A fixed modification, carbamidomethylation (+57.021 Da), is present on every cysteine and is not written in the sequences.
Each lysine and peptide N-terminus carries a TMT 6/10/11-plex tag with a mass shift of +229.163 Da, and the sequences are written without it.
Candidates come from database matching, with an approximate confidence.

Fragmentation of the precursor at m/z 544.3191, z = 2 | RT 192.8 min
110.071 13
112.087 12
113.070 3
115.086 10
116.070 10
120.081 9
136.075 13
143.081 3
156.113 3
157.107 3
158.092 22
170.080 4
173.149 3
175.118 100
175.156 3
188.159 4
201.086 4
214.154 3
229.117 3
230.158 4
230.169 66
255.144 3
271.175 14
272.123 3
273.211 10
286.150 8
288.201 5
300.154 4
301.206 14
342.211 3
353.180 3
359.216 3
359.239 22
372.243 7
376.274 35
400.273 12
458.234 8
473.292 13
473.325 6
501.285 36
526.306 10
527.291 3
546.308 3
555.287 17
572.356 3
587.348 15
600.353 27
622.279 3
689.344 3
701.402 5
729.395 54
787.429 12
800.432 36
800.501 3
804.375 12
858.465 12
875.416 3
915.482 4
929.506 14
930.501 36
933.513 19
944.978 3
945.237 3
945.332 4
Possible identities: {"AAEVEALR": "confident"}
Chemical formula: C44[13C]4H83N12[15N]O15; Calculated mass: 1086.6236 Da; Intensity explained: 61%; Backbone bonds with an ion: 7 of 7; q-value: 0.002; From protein: EF-hand domain-containing protein (CHLRE_01g055428v5, A0A2K3E8C8); Position in protein: 120-127; Taxon: Chlamydomonas reinhardtii
Labelled peaks: 112.09 = R-NH3 immonium, 157.11 = y1-H2O, 158.09 = y1-NH3, 175.12 = y1, 201.09 = AE internal, 229.12 = EV internal, 230.17 = cleaved tag, 271.18 = y2-NH3, 273.21 = a1, 288.20 = y2, 300.15 = AEV internal, 301.21 = b1, 342.21 = y3-NH3, 359.24 = y3, 372.24 = b2, 473.29 = a3, 501.29 = b3, 572.36 = a4, 587.35 = y5, 600.35 = b4, 701.40 = a5, 729.40 = b5, 787.43 = y7, 800.43 = b6

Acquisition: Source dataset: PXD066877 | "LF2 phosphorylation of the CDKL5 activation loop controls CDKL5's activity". The sample derives from Chlamydomonas reinhardtii. Sample conditions: method: TMT 6-plex, Q Exactive Plus. The proteins were cleaved with trypsin. Acquired with HCD fragmentation.